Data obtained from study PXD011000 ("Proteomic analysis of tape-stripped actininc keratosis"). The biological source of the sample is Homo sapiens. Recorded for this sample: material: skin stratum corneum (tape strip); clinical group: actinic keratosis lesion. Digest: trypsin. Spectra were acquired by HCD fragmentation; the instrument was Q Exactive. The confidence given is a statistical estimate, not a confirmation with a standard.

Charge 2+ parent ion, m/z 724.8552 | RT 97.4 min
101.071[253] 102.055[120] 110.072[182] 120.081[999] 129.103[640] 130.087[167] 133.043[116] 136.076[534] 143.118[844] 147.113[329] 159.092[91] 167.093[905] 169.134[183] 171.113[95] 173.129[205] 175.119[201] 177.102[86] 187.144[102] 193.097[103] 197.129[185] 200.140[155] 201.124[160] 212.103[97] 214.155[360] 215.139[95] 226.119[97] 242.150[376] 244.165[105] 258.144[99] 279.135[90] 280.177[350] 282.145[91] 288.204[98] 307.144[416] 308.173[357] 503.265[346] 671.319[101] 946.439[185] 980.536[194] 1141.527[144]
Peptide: H(+57.02)IEFSFQPVC(+57.02)K, toss-up, 45% / (+57.02)-HIEFSFQPVC(+57.02)K, long shot, 15%
Positional isomers that this scan does not fully resolve.
Precursor neutral mass: 1447.696 Da
What each peak is under the best match:
y1 147.113
y2 307.144
y4 503.265
y9 1141.527
b2 308.173
b5 671.319
b7 946.439
y1-H2O 129.103
y1-NH3 130.087
a1 167.093
a2 280.177
int. PV-CO 169.134
int. PV 197.129
int. QP 226.119
imm(Q) 101.071
imm(E) 102.055
imm(H) 110.072
imm(F) 120.081
imm(C(cam)) 133.043